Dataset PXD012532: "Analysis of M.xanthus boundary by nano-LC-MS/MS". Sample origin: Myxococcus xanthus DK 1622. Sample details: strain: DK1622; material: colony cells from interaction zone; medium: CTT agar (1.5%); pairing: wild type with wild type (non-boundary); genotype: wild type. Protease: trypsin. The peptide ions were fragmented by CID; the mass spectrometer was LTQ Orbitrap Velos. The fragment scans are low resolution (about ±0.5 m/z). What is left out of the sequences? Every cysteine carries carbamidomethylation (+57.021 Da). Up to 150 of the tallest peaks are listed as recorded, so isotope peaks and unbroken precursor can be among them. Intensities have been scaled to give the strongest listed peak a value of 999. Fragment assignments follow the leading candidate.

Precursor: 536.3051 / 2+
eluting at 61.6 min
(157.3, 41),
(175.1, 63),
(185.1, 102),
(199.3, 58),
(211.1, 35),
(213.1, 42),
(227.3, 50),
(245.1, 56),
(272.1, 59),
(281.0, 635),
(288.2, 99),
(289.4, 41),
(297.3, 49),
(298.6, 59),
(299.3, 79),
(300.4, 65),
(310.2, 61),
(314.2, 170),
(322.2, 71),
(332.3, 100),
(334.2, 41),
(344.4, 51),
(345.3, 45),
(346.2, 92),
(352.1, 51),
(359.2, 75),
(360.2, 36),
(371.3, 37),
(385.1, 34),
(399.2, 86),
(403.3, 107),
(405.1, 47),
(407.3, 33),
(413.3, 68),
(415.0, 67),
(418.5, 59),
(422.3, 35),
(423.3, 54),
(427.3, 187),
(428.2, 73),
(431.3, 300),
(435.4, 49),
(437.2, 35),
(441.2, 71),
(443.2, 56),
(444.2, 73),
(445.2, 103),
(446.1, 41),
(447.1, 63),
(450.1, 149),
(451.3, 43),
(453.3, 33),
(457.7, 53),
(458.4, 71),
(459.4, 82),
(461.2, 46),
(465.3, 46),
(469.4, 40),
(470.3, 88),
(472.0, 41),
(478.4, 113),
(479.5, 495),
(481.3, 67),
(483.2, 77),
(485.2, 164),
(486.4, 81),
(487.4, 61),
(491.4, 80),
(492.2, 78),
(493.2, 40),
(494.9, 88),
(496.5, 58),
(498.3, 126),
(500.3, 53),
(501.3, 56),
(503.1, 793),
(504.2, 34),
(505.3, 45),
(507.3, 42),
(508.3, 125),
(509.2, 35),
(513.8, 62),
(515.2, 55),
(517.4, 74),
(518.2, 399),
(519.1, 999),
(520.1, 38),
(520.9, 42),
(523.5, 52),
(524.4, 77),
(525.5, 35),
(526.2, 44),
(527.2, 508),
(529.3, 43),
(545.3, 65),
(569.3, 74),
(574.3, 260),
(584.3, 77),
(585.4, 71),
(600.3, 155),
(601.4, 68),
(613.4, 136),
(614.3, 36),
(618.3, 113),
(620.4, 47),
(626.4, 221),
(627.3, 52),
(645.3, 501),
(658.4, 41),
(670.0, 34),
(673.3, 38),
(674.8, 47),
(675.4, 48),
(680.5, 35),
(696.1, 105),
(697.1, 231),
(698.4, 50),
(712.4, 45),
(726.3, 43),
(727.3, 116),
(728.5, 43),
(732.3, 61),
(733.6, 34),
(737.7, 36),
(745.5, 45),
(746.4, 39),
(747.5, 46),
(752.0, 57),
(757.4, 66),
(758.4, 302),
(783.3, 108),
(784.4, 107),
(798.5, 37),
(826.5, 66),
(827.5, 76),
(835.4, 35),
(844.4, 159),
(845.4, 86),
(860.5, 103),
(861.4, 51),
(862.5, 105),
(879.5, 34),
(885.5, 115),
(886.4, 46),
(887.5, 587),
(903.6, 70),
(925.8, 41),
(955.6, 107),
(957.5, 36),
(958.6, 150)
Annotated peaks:
y4	346.2
y5	459.4
y6	574.3
y7	645.3
y8	758.4
y9	887.5
y10	958.6
b2	185.1
b3	314.2
b4	427.3
b5	498.3
b6	613.4
b8	783.3
a5	470.3
prec-H2O++	527.2
b4 isotope	428.2
b6 isotope	614.3
Interpretation: IAELADLGAAK
Confidence: 99%
Also possible: none in contention
Molecular formula: C47H82N12O16 | Theoretical neutral mass: 1070.5972 Da | Share of listed intensity explained: 23% | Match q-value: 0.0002 | Protein match: Adventurous-gliding motility protein Z (aglZ, Q1D823) | Residues: 828-838 | Neutral mass: 1070.596 Da